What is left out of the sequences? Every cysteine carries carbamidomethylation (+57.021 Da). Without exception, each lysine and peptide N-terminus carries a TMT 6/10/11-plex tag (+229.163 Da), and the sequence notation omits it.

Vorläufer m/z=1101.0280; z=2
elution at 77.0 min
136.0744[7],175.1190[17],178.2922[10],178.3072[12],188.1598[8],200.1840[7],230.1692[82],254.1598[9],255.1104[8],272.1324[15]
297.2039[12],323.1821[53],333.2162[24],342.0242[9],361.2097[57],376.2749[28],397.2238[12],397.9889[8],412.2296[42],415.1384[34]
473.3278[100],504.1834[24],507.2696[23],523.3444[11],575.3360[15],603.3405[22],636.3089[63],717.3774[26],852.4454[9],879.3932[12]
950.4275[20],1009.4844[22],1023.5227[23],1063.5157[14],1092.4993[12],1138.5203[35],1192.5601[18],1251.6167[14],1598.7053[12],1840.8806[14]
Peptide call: MLENYEEIAAGDEGQFR
Assignment confidence: 90%
Monoisotopic mass: 2200.0309 Da
Precursor error: +4.8 ppm
Backbone bonds with an ion: 10 of 16
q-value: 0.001
Labelled peaks: 175.1190 y1 +R; 507.2696 y4 +GQF; 636.3089 y5 +E; 879.3932 y8 +AGD; 950.4275 y9 +A; 1063.5157 y10 +I; 1192.5601 y11 +E; 1598.7053 y14 +NYE; 361.2097 b1 +M; 603.3405 b3 +LE; 717.3774 b4 +N; 1009.4844 b6 +YE; 1138.5203 b7 +E; 1251.6167 b8 +I; 333.2162 a1; 575.3360 a3; 1092.4993 p-NH3(2+); 136.0744 Y immonium; 230.1692 intact tag

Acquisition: The study's record names Homo sapiens and Mus musculus. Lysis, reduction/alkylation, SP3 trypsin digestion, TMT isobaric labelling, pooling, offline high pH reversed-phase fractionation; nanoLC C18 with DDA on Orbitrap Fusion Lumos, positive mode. Conditions of this sample: method: TMT isobaric labelling, high pH reversed-phase fractionation, nanoLC-MS/MS DDA; fraction: fraction 7. Protease used: trypsin. The method of fragmentation was HCD.